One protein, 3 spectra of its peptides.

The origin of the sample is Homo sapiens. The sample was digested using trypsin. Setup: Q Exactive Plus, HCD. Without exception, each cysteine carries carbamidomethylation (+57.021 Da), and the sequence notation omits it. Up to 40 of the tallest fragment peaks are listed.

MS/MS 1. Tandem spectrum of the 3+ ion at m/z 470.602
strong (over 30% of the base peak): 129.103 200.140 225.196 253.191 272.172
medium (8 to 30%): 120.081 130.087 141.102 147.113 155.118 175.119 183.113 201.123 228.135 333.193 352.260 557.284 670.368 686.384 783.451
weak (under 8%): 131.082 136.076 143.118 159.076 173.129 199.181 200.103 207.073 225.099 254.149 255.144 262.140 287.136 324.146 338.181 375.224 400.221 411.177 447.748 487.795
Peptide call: NILSAQLISHWK - 99%
Matched peaks: y1-H2O at 129.103 | y1-NH3 at 130.087 | y1 at 147.113 | a2 at 200.140 | b2 at 228.135 | int(SAQ) at 287.136 | y2 at 333.193 | int(ISH) at 338.181 | int(LSAQ) at 400.221 | int(SHW) at 411.177 | y7-NH3++ at 447.748 | y4 at 557.284 | y5 at 670.368 | y6 at 783.451

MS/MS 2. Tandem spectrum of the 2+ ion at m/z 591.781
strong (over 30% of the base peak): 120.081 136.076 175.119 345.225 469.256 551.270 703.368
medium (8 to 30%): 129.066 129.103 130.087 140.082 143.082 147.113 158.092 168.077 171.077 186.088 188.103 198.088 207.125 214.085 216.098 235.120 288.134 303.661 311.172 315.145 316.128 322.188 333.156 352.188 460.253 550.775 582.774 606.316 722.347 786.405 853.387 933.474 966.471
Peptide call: QGFM(ox)PHFFR - 99%
Matched peaks: immonium F at 120.081 | a2 at 158.092 | b2-H2O at 168.077 | y1 at 175.119 | b2 at 186.088 | int(PH-CO) at 207.125 | int(PH) at 235.120 | y4++ at 303.661 | b3-H2O at 315.145 | b3-NH3 at 316.128 | y2 at 322.188 | b3 at 333.156 | y5++ at 352.188 | y3 at 469.256 | precursor-H2O++ at 582.774 | y4 at 606.316 | y5 at 703.368 | y6-CH4SO at 786.405 | y7-CH4SO at 933.474

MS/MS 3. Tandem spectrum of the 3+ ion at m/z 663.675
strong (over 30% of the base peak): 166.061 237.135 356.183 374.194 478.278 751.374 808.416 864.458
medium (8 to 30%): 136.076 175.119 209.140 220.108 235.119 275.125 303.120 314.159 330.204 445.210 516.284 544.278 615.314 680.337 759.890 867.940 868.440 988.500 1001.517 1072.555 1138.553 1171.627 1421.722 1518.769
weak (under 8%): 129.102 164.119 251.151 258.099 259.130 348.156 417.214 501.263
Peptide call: VHHPPSYVAHLASDFGVR - 99%
Matched peaks: immonium Y at 136.076 | y1 at 175.119 | a2 at 209.140 | int(HP) at 235.119 | b2 at 237.135 | int(HL) at 251.151 | int(HH) at 275.125 | int(PSY) at 348.156 | b3-H2O at 356.183 | b3 at 374.194 | int(PPSY) at 445.210 | y4 at 478.278 | y9++ at 501.263 | int(PPSYV) at 544.278 | int(PPSYVA) at 615.314 | y6 at 680.337 | y7 at 751.374 | y14++ at 759.890 | y15++ at 808.416 | y8 at 864.458 | y16-H2O++ at 867.940 | y16-NH3++ at 868.440 | b9 at 988.500 | y9 at 1001.517 | y10 at 1072.555 | y11 at 1171.627 | y13 at 1421.722 | y14 at 1518.769

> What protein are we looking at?
Plasminogen activator inhibitor 1 (SERPINE1, P05121).

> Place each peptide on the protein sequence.
VHHPPSYVAHLASDFGVR (24-41), QGFMPHFFR (130-138), NILSAQLISHWK (275-286).

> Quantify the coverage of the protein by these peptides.
39/402 residues (10%).